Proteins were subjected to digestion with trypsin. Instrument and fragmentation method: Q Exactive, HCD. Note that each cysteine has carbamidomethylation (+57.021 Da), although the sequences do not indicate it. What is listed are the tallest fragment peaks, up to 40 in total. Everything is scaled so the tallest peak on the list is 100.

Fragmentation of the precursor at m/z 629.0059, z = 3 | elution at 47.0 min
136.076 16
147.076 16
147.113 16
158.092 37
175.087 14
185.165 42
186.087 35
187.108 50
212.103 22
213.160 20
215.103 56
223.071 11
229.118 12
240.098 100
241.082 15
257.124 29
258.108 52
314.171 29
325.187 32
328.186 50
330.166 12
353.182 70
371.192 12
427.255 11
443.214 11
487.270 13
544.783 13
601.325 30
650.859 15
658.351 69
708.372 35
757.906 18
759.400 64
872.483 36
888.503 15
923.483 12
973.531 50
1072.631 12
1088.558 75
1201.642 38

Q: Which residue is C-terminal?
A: Residue: lysine (K).

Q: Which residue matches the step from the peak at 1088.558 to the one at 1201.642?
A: The gap amounts to 113.084; the matching residue is leucine or isoleucine (L/I) at residue mass 113.084.

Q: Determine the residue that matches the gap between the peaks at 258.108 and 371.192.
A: It works out to 113.084, which fits leucine or isoleucine (L/I) (residue mass 113.084).

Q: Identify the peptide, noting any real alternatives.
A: EQLVDVLDTLTPREEK
Confidence: confident

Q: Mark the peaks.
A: 147.113 (y1), 185.165 (internal-LV-CO), 187.108 (internal-VD-CO), 213.160 (internal-LV), 215.103 (internal-VD), 229.118 (internal-LD), 240.098 (b2-H2O), 241.082 (b2-NH3), 258.108 (b2), 314.171 (internal-VDV), 328.186 (internal-LVD), 330.166 (internal-LDT), 353.182 (b3-H2O), 371.192 (b3), 427.255 (internal-LVDV), 443.214 (internal-DVLD), 487.270 (y8^2), 544.783 (y9^2), 601.325 (y10^2), 650.859 (y11^2), 658.351 (y5), 708.372 (y12^2), 757.906 (y13^2), 759.400 (y6), 872.483 (y7), 973.531 (y8), 1088.558 (y9), 1201.642 (y10)

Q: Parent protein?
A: RNA polymerase sigma factor SigA (sigA, A3DDV0, Acetivibrio thermocellus), residues 288 to 303.

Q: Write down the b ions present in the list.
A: b2 and b3.